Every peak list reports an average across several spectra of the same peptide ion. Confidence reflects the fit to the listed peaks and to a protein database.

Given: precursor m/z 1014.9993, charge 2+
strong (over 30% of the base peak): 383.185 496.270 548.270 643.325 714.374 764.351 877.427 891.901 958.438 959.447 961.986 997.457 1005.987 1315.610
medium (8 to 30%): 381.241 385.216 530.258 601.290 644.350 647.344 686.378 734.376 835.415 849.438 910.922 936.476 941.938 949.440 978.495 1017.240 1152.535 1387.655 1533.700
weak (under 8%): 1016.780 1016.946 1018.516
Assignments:
mz,ion
385.216,y_3 +HTK
548.270,y_4 +Y
647.344,y_5 +V
734.376,y_6 +S
835.415,y_7 +T
936.476,y_8 +T
1152.535,y_10 +TD
1315.610,y_11 +Y
1533.700,y_13 +FA
958.438,y_17^2
381.241,b_4
496.270,b_5 +D
643.325,b_6 +F
714.374,b_7 +A
877.427,b_8 +Y
978.495,b_9 +T
941.938,b_17^2
530.258,y_4-H2O
949.440,y_17-H2O^2
686.378,a_7
849.438,a_8
1005.987,prec-H2O^2
383.185,int PGLD
601.290,int PGLDFA
Ranking:
* LPGLDFAYTDTTSVYHTK: firm
Modifications: none

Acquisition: Taxonomy: Zea mays. Tandem mass spectra were obtained by CID.